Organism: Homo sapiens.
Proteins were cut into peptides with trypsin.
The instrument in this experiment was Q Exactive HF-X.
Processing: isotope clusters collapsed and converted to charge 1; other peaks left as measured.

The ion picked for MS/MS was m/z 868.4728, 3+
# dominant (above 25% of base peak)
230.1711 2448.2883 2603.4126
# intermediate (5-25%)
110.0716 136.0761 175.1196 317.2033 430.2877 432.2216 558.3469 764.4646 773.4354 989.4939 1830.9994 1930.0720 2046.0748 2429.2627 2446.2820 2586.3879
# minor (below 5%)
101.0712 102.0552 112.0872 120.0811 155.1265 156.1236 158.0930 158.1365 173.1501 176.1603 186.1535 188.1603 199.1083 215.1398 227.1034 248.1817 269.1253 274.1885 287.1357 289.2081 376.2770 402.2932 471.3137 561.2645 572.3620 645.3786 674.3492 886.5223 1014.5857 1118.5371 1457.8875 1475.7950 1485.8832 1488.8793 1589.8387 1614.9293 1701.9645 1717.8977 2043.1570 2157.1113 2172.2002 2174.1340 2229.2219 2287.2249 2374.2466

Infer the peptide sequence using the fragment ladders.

The precursor at m/z 868.4728 with charge 3+ has a neutral mass of 2602.397 Da.

y ions, from the C-terminus, starting at water plus a proton (19.018):
y1 175.1196: +156.1018 = R
y? 432.2216: +257.1020 = a gap, perhaps A + W, or C(+57.02) + P, or E + Q
y? 561.2645: +129.0429 = E
y? 674.3492: +113.0847 = L/I
y? 989.4939: +315.1447 = unidentified residues
y? 1118.5371: +129.0432 = E
y? 1475.7950: +357.2579 = K(+229.16)
y? 1589.8387: +114.0437 = N
y? 1717.8977: +128.0590 = Q
y? 2046.0748: +328.1771 = unidentified residues
y? 2174.1340: +128.0592 = Q
y? 2287.2249: +113.0909 = L/I
What remains between the final y ion and the whole peptide (MH+)? 316.18 = S with the terminal +229.16

Reading from the N-terminal end, the b series starts at a proton (1.007):
b1 317.2033: +316.1960 = S with the terminal +229.16
b2 430.2877: +113.0844 = L/I
b3 558.3469: +128.0592 = Q
b4 645.3786: +87.0317 = S
b5 773.4354: +128.0568 = Q
b6 886.5223: +113.0869 = L/I
b7 1014.5857: +128.0634 = Q
b9 1485.8832: +471.2975 = a gap, perhaps K(+229.16) + N
b10 1614.9293: +129.0461 = E
b11 1701.9645: +87.0352 = S
b12 1830.9994: +129.0349 = E
b13 1930.0720: +99.0726 = V
b14 2043.1570: +113.0850 = L/I
b15 2172.2002: +129.0432 = E
b16 2229.2219: +57.0217 = G
Going from the last b ion to the whole peptide (MH+ minus water): 356.17 = unidentified residues

Across the two ladders, b 2229.2219 to the complement of y 175.1196: 200.07 = a gap, perhaps A + E

Sequence with mass gaps: [TMT6plex]-SLQSQLQNK[TMT6plex]ESEVLEG[gap 200.07]R. Leu and Ile weigh the same, so both are written L.

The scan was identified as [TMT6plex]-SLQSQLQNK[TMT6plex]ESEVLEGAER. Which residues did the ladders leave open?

200.07 = AE (calculated 200.080)
Peptide mass: 2602.397 Da (calculated).

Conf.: 0.99
Interpreted peaks:
101.07	imm(Q)
102.06	imm(E)
112.09	imm(R-NH3)
158.09	y1-NH3
175.12	y1
230.17	intact tag
287.14	y2-NH3
289.21	a1
317.20	b1
402.29	a2
430.29	b2
432.22	y4
558.35	b3
561.26	y5
645.38	b4
674.35	y6
773.44	b5
886.52	b6
989.49	y9
1014.59	b7
1118.54	y10
1457.89	a9
1475.80	y11
1485.88	b9
1589.84	y12
1614.93	b10
1701.96	b11
1717.90	y13
1831.00	b12
1930.07	b13
2043.16	b14
2046.07	y16
2157.11	y17-NH3
2172.20	b15
2174.13	y17
2229.22	b16
2287.22	y18
2603.41	prec